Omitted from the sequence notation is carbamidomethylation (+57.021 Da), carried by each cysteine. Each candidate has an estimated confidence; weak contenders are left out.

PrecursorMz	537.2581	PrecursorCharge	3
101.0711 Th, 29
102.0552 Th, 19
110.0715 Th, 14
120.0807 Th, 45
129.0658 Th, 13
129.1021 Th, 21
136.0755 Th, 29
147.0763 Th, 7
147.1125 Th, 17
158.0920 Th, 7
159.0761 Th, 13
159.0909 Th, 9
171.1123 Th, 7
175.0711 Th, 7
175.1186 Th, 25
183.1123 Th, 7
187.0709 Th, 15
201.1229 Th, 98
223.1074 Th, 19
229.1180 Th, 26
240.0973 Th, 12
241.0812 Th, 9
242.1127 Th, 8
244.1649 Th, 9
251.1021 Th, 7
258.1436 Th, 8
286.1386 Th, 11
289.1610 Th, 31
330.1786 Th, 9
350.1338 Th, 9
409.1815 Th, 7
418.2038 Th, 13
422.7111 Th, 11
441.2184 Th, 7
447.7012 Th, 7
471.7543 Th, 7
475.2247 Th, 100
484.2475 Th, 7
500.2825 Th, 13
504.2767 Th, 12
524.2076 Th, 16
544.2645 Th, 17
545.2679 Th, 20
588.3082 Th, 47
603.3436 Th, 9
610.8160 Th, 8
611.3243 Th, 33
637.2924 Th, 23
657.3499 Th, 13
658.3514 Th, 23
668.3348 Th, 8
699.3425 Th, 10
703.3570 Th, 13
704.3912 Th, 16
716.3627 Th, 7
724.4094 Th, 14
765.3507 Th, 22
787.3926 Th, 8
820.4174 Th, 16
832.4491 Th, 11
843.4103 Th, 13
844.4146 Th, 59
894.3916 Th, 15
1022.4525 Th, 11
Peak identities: 475.2247 -> y(5); 588.3082 -> y(6); 289.1610 -> y(3); 101.0711 -> imm(Q); 175.1186 -> y(1); 637.2924 -> b(6); 765.3507 -> b(7); 102.0552 -> imm(E); 524.2076 -> b(5); 894.3916 -> b(8); 110.0715 -> imm(H); 418.2038 -> y(4); 1022.4525 -> b(9); 699.3425 -> y(7)-17; 158.0920 -> y(1)-17; 716.3627 -> y(7); 447.7012 -> b(8)(2+); 409.1815 -> b(4)
Sequence: GDVHDLQEQLGEGGR
Confidence: 99%
PTMs: none; Chemical formula: C65H104N22O26; Calculated monoisotopic mass: 1608.7492 Da; Intensity explained: 35%; From protein: Myosin heavy chain, striated muscle-like isoform X1 (LOC116299520, A0A6P8IE54); Residues: 1497-1511; Order not shown by the fragments: G1-H4

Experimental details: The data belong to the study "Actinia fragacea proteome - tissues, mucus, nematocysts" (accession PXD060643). Derived from Actinia fragacea. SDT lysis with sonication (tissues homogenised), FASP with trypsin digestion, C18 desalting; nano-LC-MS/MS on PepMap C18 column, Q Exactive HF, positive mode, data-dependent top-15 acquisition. Sample conditions: extract: SDT buffer protein extract, trypsin digest. enzyme=trypsin. MS instrument: Q Exactive HF.